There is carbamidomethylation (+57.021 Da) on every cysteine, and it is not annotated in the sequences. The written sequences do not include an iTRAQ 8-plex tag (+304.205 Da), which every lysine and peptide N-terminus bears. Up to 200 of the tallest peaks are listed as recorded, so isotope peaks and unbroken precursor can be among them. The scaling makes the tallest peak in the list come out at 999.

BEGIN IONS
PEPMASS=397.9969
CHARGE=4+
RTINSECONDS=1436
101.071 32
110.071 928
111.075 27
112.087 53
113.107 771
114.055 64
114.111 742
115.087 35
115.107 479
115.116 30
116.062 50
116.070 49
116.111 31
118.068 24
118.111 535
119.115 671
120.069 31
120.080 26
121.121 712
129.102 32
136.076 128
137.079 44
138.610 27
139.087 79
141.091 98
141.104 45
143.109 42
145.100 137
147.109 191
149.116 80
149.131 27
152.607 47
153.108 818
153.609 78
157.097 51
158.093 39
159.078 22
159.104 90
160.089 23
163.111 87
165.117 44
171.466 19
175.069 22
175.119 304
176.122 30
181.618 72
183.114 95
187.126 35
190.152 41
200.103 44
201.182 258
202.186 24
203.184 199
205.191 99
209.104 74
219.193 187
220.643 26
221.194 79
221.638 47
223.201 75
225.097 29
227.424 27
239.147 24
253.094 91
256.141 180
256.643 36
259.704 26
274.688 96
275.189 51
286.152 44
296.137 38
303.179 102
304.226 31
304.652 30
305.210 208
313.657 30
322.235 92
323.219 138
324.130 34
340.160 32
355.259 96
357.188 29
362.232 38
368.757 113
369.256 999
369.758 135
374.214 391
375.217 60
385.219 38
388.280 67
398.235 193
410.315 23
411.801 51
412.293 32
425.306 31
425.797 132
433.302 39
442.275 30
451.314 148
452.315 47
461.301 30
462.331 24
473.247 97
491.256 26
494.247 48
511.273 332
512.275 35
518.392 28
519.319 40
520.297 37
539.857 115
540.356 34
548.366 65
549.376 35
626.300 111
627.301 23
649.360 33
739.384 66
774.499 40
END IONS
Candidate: KILDHAQR (confidence 99%)
Calculated monoisotopic mass: 1587.9670 Da; Bonds covered: 7 of 7; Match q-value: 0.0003; Observed mass: 1587.958 Da
Assignments:
  175.12 y1
  303.18 y2
  374.21 y3
  511.27 y4
  256.14 y4^2
  626.30 y5
  313.66 y5^2
  739.38 y6
  369.26 b1^2
  539.86 b4^2
  158.09 y1-NH3
  286.15 y2-NH3
  357.19 y3-NH3
  494.25 y4-NH3
  304.65 y5-H2O^2
  200.10 internal-AQ
  209.10 internal-HA
  225.10 internal-DH-CO
  253.09 internal-DH
  324.13 internal-DHA
  101.07 immonium Q
  110.07 immonium H
  112.09 immonium R-NH3
  305.21 tag ion
  113.11 reporter
  114.11 reporter
  115.11 reporter
  115.12 reporter
  116.11 reporter
  118.11 reporter
  119.12 reporter
  121.12 reporter
  111.08 immonium H+i
  176.12 y1+i
  256.64 y4^2+i
  369.76 b1^2+i
  375.22 y3+i
  512.28 y4+i
  540.36 b4^2+i
  627.30 y5+i

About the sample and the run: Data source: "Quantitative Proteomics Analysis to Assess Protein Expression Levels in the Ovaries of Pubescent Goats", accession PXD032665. In terms of species, the sample is from Capra hircus. Conditions of this sample: strain: Anhui white goat; material: ovary; itraq mix: prepubertal and pubertal ovaries. Digestion was done with trypsin. MS instrument: Q Exactive HF.